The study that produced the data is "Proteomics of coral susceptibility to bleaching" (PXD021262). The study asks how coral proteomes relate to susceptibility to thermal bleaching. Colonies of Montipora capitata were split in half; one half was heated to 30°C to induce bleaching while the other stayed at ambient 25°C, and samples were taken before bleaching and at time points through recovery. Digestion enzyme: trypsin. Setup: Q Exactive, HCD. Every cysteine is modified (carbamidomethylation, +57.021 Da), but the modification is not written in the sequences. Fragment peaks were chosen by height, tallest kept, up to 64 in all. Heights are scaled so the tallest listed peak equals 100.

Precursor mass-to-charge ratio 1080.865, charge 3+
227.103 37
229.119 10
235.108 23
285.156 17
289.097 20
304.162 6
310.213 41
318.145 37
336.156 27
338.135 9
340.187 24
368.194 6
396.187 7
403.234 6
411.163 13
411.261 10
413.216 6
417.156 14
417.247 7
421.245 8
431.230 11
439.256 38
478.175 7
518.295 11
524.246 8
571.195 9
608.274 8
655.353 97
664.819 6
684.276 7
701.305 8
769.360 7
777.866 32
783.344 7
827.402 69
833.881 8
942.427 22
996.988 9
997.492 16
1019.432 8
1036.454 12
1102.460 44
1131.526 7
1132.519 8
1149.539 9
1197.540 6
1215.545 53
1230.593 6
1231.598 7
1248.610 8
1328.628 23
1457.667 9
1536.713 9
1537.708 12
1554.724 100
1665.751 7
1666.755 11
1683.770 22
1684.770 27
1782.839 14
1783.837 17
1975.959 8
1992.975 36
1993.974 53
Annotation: 227.103 EP internal | 229.119 VE internal | 235.108 b2 | 285.156 NGL internal | 289.097 CQ internal | 304.162 y2 | 310.213 LVP internal | 318.145 b3-H2O | 336.156 b3 | 340.187 PEI internal | 411.163 GN[Deamidated]HT internal | 413.216 QNGL internal | 417.156 CQQ internal | 417.247 y3 | 431.230 b4-H2O | 439.256 PIVE internal | 518.295 y4 | 608.274 y10++ | 655.353 y5 | 664.819 y11++ | 777.866 y13++ | 827.402 y7 | 833.881 y14-NH3++ | 942.427 y8 | 996.988 y17++ | 997.492 y17++ isotope | 1019.432 b9-NH3 | 1036.454 b9 | 1102.460 y9 | 1131.526 b10-H2O | 1132.519 b10-NH3 | 1149.539 b10 | 1197.540 y10-H2O | 1215.545 y10 | 1230.593 b11-H2O | 1231.598 b11-H2O isotope | 1248.610 b11 | 1328.628 y11 | 1457.667 y12 | 1536.713 y13-H2O | 1537.708 y13-NH3 | 1554.724 y13 | 1665.751 y14-H2O | 1666.755 y14-NH3 | 1683.770 y14 | 1684.770 y14 isotope | 1782.839 y15 | 1783.837 y15 isotope | 1975.959 y17-NH3 | 1992.975 y17 | 1993.974 y17 isotope
Proposed sequence: YATICQQNGLVPIVEPEILCDGN[Deamidated]HTLER - 98%
Mods: deamidation on N23
Formula: C139H222N38O47S2
Calculated monoisotopic mass: 3239.5591 Da
Matched intensity: 92%
Bonds covered: 18 of 27
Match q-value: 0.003
Precursor neutral mass: 3239.573 Da
Stretches of unproven order: Y1-A2, I4-G9, P12-I13, G22-N23, E27-R28